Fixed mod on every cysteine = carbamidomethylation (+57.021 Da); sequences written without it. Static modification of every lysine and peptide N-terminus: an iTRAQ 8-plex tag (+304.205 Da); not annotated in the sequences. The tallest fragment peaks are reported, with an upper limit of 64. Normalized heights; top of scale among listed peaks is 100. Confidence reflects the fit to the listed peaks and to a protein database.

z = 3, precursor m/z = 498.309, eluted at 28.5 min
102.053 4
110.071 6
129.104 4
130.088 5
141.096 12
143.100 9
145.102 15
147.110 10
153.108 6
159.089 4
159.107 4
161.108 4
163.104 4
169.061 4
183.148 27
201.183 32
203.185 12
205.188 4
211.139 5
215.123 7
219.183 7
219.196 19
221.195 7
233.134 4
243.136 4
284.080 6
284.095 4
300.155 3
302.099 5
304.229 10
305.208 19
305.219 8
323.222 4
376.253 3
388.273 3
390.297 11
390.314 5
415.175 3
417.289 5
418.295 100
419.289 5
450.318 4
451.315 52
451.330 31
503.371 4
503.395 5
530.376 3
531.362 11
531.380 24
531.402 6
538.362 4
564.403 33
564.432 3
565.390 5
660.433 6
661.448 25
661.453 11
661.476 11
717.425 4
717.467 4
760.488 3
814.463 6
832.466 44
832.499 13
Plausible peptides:
#1 LLEGDPLK	firm, 99%
Elemental formula: C54[13C]14H117N15[15N]2O19
Theoretical neutral mass: 1491.9122 Da
Intensity explained: 40%
Bond coverage: 5 of 7
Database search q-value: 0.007
Ion assignments: {"300.16": "internal LEG", "302.10": "internal EGD", "390.30": "a1+", "418.30": "b1+", "451.32": "y1+", "531.38": "b2+", "564.40": "y2+", "661.45": "y3+", "814.46": "b5-H2O+", "832.47": "b5+"}

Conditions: Biological source: Arachis hypogaea. Sample details: run type: fraction series; material: shell; extract: high-pH reversed-phase peptide fraction; itraq channels: mixed treatment conditions. Protease: trypsin. Source instrument: TripleTOF 5600.